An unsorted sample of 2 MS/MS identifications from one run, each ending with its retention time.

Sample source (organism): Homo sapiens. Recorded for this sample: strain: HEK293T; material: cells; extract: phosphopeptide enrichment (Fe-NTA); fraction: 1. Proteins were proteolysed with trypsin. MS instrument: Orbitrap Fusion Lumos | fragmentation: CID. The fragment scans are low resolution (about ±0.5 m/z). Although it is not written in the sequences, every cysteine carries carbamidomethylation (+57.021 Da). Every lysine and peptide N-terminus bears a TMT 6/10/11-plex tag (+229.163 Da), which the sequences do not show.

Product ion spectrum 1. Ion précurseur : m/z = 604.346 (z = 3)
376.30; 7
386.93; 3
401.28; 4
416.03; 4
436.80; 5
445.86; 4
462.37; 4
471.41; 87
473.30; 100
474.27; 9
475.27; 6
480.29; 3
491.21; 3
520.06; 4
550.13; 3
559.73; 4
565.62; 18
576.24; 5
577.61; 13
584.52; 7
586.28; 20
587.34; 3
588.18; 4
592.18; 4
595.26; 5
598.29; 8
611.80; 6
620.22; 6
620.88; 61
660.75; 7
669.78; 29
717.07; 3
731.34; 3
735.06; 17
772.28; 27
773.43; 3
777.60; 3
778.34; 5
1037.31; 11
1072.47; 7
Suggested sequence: KLTAS[+79.9663]PSDPK
Confidence: very strong
Not ruled out: none found
Peak annotations:
376.30: y_1
386.93: y_5(2+)
401.28: b_3(2+)
436.80: b_4(2+)
471.41: b_5-98(2+)
473.30: y_2
474.27: y_2 13C
588.18: y_3
598.29: p-18(3+)
620.88: b_8-98(2+)
669.78: b_8(2+) or b_9-98(2+)
772.28: y_5
Retention time: 49.7 min

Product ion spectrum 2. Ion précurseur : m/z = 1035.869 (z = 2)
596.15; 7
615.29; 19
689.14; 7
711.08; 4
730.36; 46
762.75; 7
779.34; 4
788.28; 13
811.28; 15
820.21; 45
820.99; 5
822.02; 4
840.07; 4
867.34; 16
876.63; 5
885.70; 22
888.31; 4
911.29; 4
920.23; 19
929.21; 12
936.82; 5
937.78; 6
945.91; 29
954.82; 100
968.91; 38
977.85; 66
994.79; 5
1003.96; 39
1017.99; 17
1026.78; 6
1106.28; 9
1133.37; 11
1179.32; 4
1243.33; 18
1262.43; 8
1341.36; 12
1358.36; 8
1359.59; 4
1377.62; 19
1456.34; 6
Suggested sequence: VNGDDHHEEDM[+15.9949]DMS[+79.9663]D
Confidence: strong
Not ruled out: none found
Peak annotations:
596.15: y_5-98
615.29: b_4
711.08: y_6-98
730.36: b_5
762.75: b_11(2+)
811.28: b_12-18(2+)
820.21: b_12(2+)
840.07: y_7-98
867.34: b_6
920.23: y_7-18 or b_14-98(2+)
1026.78: p-18(2+)
1106.28: y_9-98
1133.37: b_8
1243.33: y_10-98
1262.43: b_9
1341.36: y_10
1358.36: y_11-98
1377.62: b_10
1456.34: y_11
Retention time: 13.2 min